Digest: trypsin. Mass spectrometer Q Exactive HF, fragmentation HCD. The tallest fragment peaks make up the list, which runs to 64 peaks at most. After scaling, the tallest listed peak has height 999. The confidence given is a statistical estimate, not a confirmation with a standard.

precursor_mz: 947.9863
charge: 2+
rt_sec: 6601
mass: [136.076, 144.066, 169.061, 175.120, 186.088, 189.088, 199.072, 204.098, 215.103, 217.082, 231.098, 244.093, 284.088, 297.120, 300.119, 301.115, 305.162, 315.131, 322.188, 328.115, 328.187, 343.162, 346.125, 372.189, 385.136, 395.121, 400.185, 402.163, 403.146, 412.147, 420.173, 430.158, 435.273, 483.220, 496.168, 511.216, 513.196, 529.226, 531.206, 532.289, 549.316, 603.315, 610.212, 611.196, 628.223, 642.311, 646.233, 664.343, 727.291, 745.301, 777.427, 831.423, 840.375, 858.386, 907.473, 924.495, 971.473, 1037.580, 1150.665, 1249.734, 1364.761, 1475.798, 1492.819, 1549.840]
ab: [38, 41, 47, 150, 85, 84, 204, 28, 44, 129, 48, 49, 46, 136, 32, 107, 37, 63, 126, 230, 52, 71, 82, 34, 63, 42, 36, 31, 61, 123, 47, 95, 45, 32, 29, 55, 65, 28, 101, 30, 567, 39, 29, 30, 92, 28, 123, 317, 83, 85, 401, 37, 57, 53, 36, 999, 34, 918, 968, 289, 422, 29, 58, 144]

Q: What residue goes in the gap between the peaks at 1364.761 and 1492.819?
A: Observed 128.058, residue mass 128.059, matched to glutamine (Q).

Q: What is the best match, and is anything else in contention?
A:
* DTEGQDVLLFIDNIFR	99%

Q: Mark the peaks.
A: 175.120 = y1, 322.188 = y2, 435.273 = y3, 549.316 = y4, 664.343 = y5, 777.427 = y6, 924.495 = y7, 1037.580 = y8, 1150.665 = y9, 1249.734 = y10, 1364.761 = y11, 1492.819 = y12, 1549.840 = y13, 217.082 = b2, 346.125 = b3, 403.146 = b4, 531.206 = b5, 646.233 = b6, 745.301 = b7, 858.386 = b8, 971.473 = b9, 305.162 = y2-NH3, 532.289 = y4-NH3, 907.473 = y7-NH3, 1475.798 = y12-NH3, 199.072 = b2-H2O, 328.115 = b3-H2O, 385.136 = b4-H2O, 513.196 = b5-H2O, 628.223 = b6-H2O, 727.291 = b7-H2O, 840.375 = b8-H2O, 189.088 = a2, 186.088 = int(GQ), 215.103 = int(DV), 231.098 = int(TE), 244.093 = int(QD), 297.120 = int(EGQ-H2O), 301.115 = int(GQD), 315.131 = int(EGQ), 328.187 = int(DVL), 343.162 = int(QDV), 400.185 = int(GQDV), 430.158 = int(EGQD)

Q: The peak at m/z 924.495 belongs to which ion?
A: m/z: 924.495 | Ion: y7 | Description: the last 7 residues (FIDNIFR), charge 1+

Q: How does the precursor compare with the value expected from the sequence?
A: Theoretical m/z = 947.9809, thus error = +5.7 ppm.

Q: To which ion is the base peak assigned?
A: Identity of m/z 924.495: y7 - the last 7 residues (FIDNIFR), charge 1+.

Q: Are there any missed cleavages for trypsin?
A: The peptide contains none.